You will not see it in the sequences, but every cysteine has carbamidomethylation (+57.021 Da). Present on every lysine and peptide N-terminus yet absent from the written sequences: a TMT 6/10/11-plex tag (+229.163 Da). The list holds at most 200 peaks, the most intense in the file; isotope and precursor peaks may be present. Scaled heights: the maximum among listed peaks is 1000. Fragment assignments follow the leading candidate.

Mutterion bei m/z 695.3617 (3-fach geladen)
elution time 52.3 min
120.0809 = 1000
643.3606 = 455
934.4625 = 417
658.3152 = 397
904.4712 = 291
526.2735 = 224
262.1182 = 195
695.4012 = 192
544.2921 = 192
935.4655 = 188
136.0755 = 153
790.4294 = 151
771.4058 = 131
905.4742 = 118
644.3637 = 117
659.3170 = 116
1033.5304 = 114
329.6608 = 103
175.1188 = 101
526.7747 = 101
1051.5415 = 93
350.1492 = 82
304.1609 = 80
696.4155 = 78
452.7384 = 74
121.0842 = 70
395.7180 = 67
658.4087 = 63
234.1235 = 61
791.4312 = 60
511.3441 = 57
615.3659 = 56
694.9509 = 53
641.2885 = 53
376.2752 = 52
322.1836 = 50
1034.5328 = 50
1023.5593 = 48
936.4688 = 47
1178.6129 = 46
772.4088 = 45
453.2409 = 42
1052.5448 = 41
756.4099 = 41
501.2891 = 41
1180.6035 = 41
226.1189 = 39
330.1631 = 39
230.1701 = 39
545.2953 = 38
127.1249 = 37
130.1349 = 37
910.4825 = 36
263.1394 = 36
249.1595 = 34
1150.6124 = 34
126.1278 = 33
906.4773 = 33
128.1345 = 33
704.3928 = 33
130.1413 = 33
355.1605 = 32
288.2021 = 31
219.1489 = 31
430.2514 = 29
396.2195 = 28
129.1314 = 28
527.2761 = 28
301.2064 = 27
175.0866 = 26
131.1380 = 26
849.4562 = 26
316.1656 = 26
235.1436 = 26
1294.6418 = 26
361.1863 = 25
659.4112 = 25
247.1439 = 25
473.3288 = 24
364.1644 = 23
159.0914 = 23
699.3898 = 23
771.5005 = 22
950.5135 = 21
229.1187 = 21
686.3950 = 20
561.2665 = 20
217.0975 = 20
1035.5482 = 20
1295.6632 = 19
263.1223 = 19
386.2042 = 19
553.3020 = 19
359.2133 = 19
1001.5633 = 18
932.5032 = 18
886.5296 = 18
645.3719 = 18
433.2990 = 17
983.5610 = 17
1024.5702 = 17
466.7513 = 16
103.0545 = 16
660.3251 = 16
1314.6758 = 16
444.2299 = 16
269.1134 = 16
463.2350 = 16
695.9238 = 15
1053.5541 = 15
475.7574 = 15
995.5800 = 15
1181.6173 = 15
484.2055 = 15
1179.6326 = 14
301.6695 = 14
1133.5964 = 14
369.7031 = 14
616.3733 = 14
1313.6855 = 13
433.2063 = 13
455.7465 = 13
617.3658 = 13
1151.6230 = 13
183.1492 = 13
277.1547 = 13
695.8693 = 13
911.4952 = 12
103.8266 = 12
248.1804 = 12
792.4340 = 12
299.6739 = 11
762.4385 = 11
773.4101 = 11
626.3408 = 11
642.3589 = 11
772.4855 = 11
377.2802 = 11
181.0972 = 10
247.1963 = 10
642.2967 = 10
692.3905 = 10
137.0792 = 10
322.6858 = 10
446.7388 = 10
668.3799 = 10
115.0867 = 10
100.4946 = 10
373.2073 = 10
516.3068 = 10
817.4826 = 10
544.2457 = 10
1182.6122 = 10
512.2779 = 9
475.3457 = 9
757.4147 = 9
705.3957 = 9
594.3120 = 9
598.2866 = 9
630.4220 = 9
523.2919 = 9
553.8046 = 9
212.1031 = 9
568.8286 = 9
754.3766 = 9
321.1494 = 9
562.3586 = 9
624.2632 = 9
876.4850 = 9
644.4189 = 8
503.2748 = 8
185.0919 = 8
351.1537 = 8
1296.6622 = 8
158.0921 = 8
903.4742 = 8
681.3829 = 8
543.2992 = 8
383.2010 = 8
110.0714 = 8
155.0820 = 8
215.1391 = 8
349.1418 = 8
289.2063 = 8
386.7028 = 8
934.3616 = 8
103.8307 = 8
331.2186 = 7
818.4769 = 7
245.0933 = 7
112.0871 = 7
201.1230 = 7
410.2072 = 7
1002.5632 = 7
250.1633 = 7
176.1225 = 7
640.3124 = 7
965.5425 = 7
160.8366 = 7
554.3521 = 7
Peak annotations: 112.0871 = immonium R-NH3 | 120.0809 = immonium F | 121.0842 = immonium F iso1 | 126.1278 = reporter ion | 127.1249 = reporter ion | 128.1345 = reporter ion | 129.1314 = reporter ion | 130.1349 = reporter ion | 130.1413 = reporter ion | 131.1380 = reporter ion | 136.0755 = immonium Y | 137.0792 = immonium Y iso1 | 158.0921 = y1-NH3+ | 175.1188 = y1+ | 176.1225 = y1+ iso1 | 219.1489 = int. VF-CO | 226.1189 = int. PQ | 230.1701 = tag ion | 234.1235 = int. FN-CO | 235.1436 = int. VY-CO | 247.1439 = int. VF | 249.1595 = int. YL-CO | 250.1633 = int. YL-CO iso1 | 262.1182 = int. FN | 263.1223 = int. FN iso1 | 263.1394 = int. VY | 277.1547 = int. YL | 304.1609 = y2+ | 321.1494 = y5-NH3++ | 329.6608 = y5++ | 330.1631 = y5++ iso1 | 331.2186 = a1+ | 355.1605 = int. PQE | 359.2133 = b1+ | 361.1863 = int. NVF | 386.2042 = y6++ | 386.7028 = y6++ iso1 | 410.2072 = int. FVY | 430.2514 = b2+ | 433.2063 = y3+ | 484.2055 = int. PQEE | 523.2919 = int. FVYL | 544.2921 = b3+ | 545.2953 = b3+ iso1 | 561.2665 = y4+ | 615.3659 = a4+ | 616.3733 = a4+ iso1 | 626.3408 = b4-NH3+ | 641.2885 = y5-NH3+ | 642.2967 = y5-NH3+ iso1 | 643.3606 = b4+ | 644.3637 = b4+ iso1 | 645.3719 = b4+ iso2 | 658.3152 = y5+ | 659.3170 = y5+ iso1 | 660.3251 = y5+ iso2 | 754.3766 = y6-NH3+ | 762.4385 = a5+ | 771.4058 = y6+ | 772.4088 = y6+ iso1 | 773.4101 = y6+ iso2 | 790.4294 = b5+ | 791.4312 = b5+ iso1 | 792.4340 = b5+ iso2 | 904.4712 = b6+ | 905.4742 = b6+ iso1 | 906.4773 = b6+ iso2 | 934.4625 = y7+ | 935.4655 = y7+ iso1 | 936.4688 = y7+ iso2 | 1033.5304 = y8+ | 1034.5328 = y8+ iso1 | 1051.5415 = b7+ | 1052.5448 = b7+ iso1 | 1053.5541 = b7+ iso2 | 1150.6124 = b8+ | 1151.6230 = b8+ iso1 | 1180.6035 = y9+ | 1181.6173 = y9+ iso1 | 1182.6122 = y9+ iso2 | 1294.6418 = y10+ | 1295.6632 = b9-H2O+ | 1296.6622 = b9-H2O+ iso1
Sequences that fit:
* EANVFNFVYLPQEER: 99%
Modifications: only the fixed ones
Explained intensity: 69%
Observed mass: 2083.063 Da
Order not fixed by the main ion series: none

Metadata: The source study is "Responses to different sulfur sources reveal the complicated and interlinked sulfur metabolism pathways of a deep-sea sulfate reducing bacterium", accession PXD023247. Taxon: Oceanidesulfovibrio marinus. Recorded for this sample: run type: fraction series; strain: CS1; material: cells. The proteins underwent trypsin digestion. Recorded with HCD fragmentation (instrument: Q Exactive Plus).